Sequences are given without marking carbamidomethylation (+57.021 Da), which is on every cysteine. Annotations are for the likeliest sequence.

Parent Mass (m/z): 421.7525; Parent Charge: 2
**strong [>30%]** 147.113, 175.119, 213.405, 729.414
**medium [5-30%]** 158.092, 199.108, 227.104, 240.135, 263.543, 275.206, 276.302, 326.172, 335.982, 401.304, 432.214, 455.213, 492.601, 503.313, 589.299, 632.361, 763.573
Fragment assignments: 147.113: y1, 275.206: y2, 326.172: int(PEV), 455.213: int(PEVE), 503.313: y4, 632.361: y5, 729.414: y6
Shortlist:
* IPEVEKK	confident
Modified residues: none | Calculated monoisotopic mass: 841.4909 Da | Share of listed intensity explained: 33% | Cleavages seen: 5 of 6 | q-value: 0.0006 | Protein's organism: Mycobacterium tuberculosis | Neutral mass: 841.490 Da

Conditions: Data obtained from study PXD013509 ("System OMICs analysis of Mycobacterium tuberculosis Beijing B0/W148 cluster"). The sample material stems from Mycobacterium tuberculosis. Conditions of this sample: material: cells; medium: Middlebrook 7H9 with OADC; extract: whole-cell lysate, in-gel trypsin digest. Proteolysis: trypsin. Data were collected on Q Exactive.